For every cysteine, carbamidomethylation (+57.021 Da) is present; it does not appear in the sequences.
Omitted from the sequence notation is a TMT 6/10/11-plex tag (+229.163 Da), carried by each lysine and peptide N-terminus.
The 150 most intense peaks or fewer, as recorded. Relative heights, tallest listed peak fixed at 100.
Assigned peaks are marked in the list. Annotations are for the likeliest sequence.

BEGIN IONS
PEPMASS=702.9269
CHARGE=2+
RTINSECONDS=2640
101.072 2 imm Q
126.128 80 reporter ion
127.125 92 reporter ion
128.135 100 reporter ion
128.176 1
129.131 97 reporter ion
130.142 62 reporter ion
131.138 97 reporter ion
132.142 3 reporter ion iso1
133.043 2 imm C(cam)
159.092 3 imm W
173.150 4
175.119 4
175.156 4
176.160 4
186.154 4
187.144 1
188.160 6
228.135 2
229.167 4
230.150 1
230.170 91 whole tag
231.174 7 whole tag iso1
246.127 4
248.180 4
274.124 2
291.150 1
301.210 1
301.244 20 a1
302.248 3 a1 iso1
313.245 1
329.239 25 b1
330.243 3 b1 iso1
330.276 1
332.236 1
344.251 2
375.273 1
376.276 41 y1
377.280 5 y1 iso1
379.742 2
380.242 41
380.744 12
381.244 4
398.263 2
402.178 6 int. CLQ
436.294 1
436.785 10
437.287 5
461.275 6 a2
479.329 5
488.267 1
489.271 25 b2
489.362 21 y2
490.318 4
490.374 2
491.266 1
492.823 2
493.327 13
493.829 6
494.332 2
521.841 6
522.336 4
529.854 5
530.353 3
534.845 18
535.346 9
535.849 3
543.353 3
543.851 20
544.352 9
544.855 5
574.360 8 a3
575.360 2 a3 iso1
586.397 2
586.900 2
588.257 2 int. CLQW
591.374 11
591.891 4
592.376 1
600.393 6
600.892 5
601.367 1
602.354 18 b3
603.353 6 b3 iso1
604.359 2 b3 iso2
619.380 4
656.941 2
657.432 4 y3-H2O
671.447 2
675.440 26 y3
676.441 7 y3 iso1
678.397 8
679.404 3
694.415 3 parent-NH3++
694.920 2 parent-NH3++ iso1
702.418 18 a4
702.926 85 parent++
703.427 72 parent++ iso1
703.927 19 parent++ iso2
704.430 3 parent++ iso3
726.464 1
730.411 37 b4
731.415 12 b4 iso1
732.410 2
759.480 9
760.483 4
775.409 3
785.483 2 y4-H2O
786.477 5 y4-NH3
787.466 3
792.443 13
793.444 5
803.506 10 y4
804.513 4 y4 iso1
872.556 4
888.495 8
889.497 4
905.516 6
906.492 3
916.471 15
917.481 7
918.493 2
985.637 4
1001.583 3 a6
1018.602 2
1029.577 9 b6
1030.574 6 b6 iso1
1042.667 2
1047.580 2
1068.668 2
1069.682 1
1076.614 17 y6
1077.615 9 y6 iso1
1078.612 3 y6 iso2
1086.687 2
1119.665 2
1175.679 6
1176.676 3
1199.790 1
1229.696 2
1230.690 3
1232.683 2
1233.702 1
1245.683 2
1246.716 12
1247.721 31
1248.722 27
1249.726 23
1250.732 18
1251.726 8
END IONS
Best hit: VCLQWLK
Match probability: 98%
Modifications: only the fixed ones
Formula: C60[13C]8H111N13[15N]2O14S
Monoisotopic mass: 1403.8365 Da
Precursor error: +2.0 ppm
Explained intensity: 68%
Bonds covered: 6 of 6
Protein: Prolyl endopeptidase FAP (FAP, Q12884)
Residues: 304-310
Organism: Homo sapiens
Neutral mass: 1403.839 Da
Likely also present: KGDILTLLNSTNK [z=3] - y2 490.318, y4 678.397, b3 759.480, y5 792.443, b4 872.556, b6 1086.687, y8 1119.665

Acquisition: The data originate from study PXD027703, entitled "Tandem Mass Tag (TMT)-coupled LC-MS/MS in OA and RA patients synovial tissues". The sample is from Homo sapiens. Experimental condition: run type: fraction series; material: synovial tissue; mixed groups: rheumatoid arthritis pools and osteoarthritis pools; extract: high pH reversed-phase peptide fraction. Enzyme used for proteolysis: trypsin. Precursors were fragmented using HCD; instrument: Q Exactive.